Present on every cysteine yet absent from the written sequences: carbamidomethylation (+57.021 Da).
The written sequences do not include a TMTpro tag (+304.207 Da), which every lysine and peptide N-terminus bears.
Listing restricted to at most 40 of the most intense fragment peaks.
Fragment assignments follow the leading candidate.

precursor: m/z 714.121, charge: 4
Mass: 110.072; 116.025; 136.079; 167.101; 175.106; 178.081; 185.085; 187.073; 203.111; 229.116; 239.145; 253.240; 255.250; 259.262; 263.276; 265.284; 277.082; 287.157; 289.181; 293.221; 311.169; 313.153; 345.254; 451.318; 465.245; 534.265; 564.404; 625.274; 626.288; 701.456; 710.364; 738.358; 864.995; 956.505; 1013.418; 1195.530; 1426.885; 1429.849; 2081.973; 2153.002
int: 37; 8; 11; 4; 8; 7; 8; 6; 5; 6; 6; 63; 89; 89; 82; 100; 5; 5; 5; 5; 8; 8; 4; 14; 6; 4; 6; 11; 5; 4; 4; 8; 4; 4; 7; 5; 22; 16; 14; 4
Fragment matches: 451.32 is y1+ +K | 564.40 is y2+ +L | 701.46 is y3+ +H | 465.25 is b1+ +C | 625.27 is b2+ +C | 738.36 is b3+ +L | 1013.42 is b5+ +CD | 2081.97 is b15+ | 2153.00 is b16+ +A | 710.36 is a3+ | 110.07 is imm(H)
Peptide: CCLCDITTANRPSLDAHLK (prob. 90%)
Mods: only the fixed ones | Chemical formula: C107[13C]14H203N31[15N]4O37S3 | Explained intensity: 16% | Cleavages seen: 8 of 18 | Protein match: Speckle targeted PIP5K1A-regulated poly(A) polymerase (Tut1, G3I070) | Protein's organism: Cricetulus griseus

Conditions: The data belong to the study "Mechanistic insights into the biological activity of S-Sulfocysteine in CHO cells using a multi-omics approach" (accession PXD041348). Sampled organism(s): Cricetulus griseus. The proteins had been digested by trypsin. The instrument in this experiment was timsTOF Pro.